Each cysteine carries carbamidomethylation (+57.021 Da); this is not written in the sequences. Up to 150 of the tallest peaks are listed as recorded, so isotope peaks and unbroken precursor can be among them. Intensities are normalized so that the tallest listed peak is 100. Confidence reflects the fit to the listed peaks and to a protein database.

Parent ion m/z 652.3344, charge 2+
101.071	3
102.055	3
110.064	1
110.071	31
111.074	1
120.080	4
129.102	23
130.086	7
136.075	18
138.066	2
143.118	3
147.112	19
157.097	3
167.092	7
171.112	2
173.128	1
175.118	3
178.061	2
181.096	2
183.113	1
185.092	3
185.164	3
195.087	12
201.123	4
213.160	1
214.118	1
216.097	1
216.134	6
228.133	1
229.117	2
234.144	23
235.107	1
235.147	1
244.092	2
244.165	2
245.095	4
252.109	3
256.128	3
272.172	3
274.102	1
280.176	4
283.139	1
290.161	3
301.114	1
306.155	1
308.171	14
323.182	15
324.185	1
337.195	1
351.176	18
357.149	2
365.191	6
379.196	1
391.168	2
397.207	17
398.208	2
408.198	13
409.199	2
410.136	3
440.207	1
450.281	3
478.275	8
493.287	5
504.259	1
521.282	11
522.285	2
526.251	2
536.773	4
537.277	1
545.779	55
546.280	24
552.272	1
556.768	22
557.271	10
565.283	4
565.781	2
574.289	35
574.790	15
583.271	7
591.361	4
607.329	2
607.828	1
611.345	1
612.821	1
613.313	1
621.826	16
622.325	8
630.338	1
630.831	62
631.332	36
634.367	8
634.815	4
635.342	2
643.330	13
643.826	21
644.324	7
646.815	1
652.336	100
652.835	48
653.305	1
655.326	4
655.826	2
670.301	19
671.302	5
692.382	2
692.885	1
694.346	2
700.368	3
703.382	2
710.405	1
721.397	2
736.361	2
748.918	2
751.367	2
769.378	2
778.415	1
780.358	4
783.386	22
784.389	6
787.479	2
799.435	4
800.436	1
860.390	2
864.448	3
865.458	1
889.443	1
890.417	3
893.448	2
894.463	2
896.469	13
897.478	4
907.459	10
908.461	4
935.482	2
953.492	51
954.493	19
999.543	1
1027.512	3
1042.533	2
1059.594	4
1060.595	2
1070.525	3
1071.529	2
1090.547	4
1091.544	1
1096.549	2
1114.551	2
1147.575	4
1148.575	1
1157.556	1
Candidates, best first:
1) [Carbamyl]-LGHGLLSGEYSK: 99%
Modified residues: carbamylation on the N-terminus; Elemental formula: C57H90N16O19; Precursor error: -2.0 ppm; Explained intensity: 72%; Backbone bonds with an ion: 11 of 11; Protein match: Ubiquitin carboxyl-terminal hydrolase 5 (USP5, P45974); Precursor neutral mass: 1302.654 Da; Residues whose order the peaks leave open: none
Interpreted peaks: [(102.055, "imm E"), (110.071, "imm H"), (111.074, "imm H 13C"), (129.102, "a1+"), (130.086, "y1-NH3+"), (136.075, "imm Y"), (143.118, "int GL-CO"), (147.112, "y1+"), (157.097, "b1+"), (167.092, "int GH-CO"), (171.112, "int GL"), (173.128, "int LS-CO"), (183.113, "int LS-H2O"), (195.087, "int GH"), (201.123, "int LS"), (214.118, "b2+"), (216.134, "y2-H2O+"), (234.144, "y2+"), (235.147, "y2+ 13C"), (252.109, "int GHG"), (274.102, "int SGE"), (308.171, "int HGL"), (323.182, "a3+"), (324.185, "a3+ 13C"), (351.176, "b3+"), (365.191, "int GHGL"), (379.196, "y3-H2O+"), (397.207, "y3+"), (398.208, "y3+ 13C"), (408.198, "b4+"), (409.199, "b4+ 13C"), (493.287, "a5+"), (521.282, "b5+"), (522.285, "b5+ 13C"), (526.251, "y4+"), (536.773, "y10-H2O++"), (537.277, "y10-H2O++ 13C"), (545.779, "y10++"), (546.280, "y10++ 13C"), (565.283, "y11-H2O++"), (565.781, "y11-H2O++ 13C"), (574.289, "y11++"), (574.790, "y11++ 13C"), (583.271, "y5+"), (634.367, "b6+"), (643.330, "prec-H2O++"), (643.826, "prec-NH3++"), (644.324, "prec-NH3++ 13C"), (652.336, "prec++"), (652.835, "prec++ 13C"), (670.301, "y6+"), (671.302, "y6+ 13C"), (703.382, "b7-H2O+"), (721.397, "b7+"), (778.415, "b8+"), (783.386, "y7+"), (784.389, "y7+ 13C"), (889.443, "b9-H2O+"), (896.469, "y8+"), (897.478, "y8+ 13C"), (907.459, "b9+"), (908.461, "b9+ 13C"), (935.482, "y9-H2O+"), (953.492, "y9+"), (954.493, "y9+ 13C"), (1042.533, "a10+"), (1070.525, "b10+"), (1071.529, "b10+ 13C"), (1090.547, "y10+"), (1091.544, "y10+ 13C"), (1147.575, "y11+"), (1148.575, "y11+ 13C"), (1157.556, "b11+")]

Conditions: Organism: Homo sapiens. Experimental condition: material: cell line; strain: 59M. The protease used was trypsin. Dissociation method: HCD.